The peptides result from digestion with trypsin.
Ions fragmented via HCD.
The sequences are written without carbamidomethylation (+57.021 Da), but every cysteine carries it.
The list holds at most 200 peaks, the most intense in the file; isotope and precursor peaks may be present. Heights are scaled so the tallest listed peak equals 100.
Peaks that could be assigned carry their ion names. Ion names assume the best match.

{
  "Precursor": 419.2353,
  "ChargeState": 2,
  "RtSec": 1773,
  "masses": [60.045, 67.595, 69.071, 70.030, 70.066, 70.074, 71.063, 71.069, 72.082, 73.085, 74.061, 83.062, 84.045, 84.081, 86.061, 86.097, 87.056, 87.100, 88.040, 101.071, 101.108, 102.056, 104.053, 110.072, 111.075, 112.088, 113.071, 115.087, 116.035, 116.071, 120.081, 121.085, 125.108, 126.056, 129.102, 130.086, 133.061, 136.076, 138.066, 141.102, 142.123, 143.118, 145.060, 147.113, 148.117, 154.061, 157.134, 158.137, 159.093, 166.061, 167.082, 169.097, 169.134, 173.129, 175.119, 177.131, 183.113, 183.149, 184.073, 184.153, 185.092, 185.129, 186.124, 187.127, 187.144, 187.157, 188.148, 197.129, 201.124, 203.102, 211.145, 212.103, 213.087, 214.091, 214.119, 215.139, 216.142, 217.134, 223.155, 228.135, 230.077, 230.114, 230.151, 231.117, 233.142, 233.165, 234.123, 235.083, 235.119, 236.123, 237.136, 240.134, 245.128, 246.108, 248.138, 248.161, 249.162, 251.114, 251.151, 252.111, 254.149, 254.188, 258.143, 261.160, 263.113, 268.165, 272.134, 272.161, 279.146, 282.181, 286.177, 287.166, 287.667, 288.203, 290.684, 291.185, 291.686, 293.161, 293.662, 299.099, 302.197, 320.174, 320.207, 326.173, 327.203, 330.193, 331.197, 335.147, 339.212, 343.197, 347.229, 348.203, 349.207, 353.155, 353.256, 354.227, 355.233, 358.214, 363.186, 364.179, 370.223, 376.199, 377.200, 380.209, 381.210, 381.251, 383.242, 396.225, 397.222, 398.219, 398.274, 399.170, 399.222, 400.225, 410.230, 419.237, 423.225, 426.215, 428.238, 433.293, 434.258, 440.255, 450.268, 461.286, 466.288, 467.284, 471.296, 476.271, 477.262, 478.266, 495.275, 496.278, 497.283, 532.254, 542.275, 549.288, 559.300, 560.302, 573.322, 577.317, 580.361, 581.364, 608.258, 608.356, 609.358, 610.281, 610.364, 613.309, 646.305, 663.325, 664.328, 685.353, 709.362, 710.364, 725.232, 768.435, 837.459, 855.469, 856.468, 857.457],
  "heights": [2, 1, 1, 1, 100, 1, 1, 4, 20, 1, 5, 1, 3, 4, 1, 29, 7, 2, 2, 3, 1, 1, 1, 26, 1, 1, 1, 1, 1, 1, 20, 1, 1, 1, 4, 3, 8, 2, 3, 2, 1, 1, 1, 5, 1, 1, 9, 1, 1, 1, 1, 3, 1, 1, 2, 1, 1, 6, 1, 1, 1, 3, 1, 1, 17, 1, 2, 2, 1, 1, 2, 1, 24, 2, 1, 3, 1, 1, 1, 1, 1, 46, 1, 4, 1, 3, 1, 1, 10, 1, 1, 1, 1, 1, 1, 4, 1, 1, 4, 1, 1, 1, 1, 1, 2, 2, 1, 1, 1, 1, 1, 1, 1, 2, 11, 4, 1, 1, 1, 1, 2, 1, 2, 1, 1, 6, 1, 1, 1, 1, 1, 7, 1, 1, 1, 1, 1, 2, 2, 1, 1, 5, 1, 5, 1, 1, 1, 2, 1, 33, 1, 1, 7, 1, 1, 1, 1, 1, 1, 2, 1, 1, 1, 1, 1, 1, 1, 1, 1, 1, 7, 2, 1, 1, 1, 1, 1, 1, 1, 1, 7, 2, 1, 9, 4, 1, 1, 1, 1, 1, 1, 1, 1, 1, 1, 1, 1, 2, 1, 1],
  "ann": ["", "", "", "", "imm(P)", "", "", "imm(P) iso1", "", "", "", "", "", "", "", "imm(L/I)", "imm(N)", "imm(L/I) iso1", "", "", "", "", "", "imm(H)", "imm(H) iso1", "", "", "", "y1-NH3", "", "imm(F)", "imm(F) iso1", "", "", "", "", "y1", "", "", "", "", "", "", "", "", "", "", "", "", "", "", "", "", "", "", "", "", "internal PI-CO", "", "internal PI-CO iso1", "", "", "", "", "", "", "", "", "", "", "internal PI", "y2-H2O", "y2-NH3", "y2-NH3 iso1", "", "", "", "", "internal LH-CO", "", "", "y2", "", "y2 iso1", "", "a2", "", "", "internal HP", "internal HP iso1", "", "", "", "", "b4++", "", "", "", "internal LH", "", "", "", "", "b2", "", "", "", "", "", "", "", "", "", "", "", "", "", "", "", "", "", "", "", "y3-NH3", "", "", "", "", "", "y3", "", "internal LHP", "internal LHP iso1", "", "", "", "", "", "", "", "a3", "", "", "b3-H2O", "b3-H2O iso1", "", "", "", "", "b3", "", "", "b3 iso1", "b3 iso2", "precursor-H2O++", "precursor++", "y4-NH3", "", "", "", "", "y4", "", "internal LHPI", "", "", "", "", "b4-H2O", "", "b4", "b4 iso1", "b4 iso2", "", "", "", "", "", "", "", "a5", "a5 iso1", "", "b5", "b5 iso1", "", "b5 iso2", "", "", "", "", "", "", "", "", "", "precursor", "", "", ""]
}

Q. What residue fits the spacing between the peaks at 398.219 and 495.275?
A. Gap of 97.056 observed, consistent with residue mass 97.053 for proline (P).

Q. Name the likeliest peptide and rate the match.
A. FLHPIPN (95%)